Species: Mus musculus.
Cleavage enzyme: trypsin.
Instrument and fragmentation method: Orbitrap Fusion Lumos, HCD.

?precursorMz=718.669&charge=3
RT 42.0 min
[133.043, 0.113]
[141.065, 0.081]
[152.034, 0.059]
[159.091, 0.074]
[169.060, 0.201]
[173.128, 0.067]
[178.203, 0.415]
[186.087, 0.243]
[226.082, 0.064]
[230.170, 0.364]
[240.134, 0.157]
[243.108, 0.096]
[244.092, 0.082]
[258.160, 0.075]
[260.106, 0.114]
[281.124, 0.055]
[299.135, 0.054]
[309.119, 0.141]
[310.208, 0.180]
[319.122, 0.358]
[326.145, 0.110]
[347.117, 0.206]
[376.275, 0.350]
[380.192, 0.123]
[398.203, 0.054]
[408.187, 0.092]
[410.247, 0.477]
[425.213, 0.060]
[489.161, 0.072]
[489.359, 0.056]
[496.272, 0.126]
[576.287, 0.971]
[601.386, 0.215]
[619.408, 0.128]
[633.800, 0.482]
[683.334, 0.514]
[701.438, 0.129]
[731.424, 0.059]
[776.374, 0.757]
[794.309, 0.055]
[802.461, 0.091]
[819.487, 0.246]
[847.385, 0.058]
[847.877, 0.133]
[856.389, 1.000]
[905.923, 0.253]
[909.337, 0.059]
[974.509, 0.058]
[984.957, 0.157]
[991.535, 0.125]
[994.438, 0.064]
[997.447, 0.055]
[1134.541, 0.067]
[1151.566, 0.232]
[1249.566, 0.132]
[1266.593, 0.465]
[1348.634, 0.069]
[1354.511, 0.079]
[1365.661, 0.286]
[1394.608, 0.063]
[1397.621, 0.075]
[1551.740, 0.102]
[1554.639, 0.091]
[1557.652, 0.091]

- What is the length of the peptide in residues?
  Length: 17 residues.

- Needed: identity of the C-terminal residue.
  Lysine, K.

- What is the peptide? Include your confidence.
  1) GQGTVC[Carbamidomethyl]WVDC[Carbamidomethyl]GDAESRK[TMT6plex]	almost certain

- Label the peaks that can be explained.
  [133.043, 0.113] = imm C(cam)
[141.065, 0.081] = ?
[152.034, 0.059] = ?
[159.091, 0.074] = imm W
[169.060, 0.201] = b2-NH3
[173.128, 0.067] = ?
[178.203, 0.415] = ?
[186.087, 0.243] = b2
[226.082, 0.064] = b3-NH3
[230.170, 0.364] = whole tag
[240.134, 0.157] = ?
[243.108, 0.096] = b3
[244.092, 0.082] = int GDA
[258.160, 0.075] = ?
[260.106, 0.114] = int VC[Carbamidomethyl]
[281.124, 0.055] = ?
[299.135, 0.054] = ?
[309.119, 0.141] = ?
[310.208, 0.180] = y3++
[319.122, 0.358] = int C[Carbamidomethyl]W-CO
[326.145, 0.110] = b4-H2O
[347.117, 0.206] = int C[Carbamidomethyl]W
[376.275, 0.350] = y1
[380.192, 0.123] = ?
[398.203, 0.054] = ?
[408.187, 0.092] = ?
[410.247, 0.477] = y5++
[425.213, 0.060] = b5-H2O
[489.161, 0.072] = ?
[489.359, 0.056] = ?
[496.272, 0.126] = y7++
[576.287, 0.971] = y8++
[601.386, 0.215] = ?
[619.408, 0.128] = y3
[633.800, 0.482] = y9++
[683.334, 0.514] = y10++
[701.438, 0.129] = ?
[731.424, 0.059] = y4-NH3
[776.374, 0.757] = y11++
[794.309, 0.055] = ?
[802.461, 0.091] = y5-NH3
[819.487, 0.246] = y5
[847.385, 0.058] = y12-H2O++
[847.877, 0.133] = y12-NH3++
[856.389, 1.000] = y12++
[905.923, 0.253] = y13++
[909.337, 0.059] = ?
[974.509, 0.058] = y7-NH3
[984.957, 0.157] = y15++
[991.535, 0.125] = y7
[994.438, 0.064] = ?
[997.447, 0.055] = ?
[1134.541, 0.067] = y8-NH3
[1151.566, 0.232] = y8
[1249.566, 0.132] = y9-NH3
[1266.593, 0.465] = y9
[1348.634, 0.069] = y10-NH3
[1354.511, 0.079] = ?
[1365.661, 0.286] = y10
[1394.608, 0.063] = ?
[1397.621, 0.075] = ?
[1551.740, 0.102] = y11
[1554.639, 0.091] = ?
[1557.652, 0.091] = ?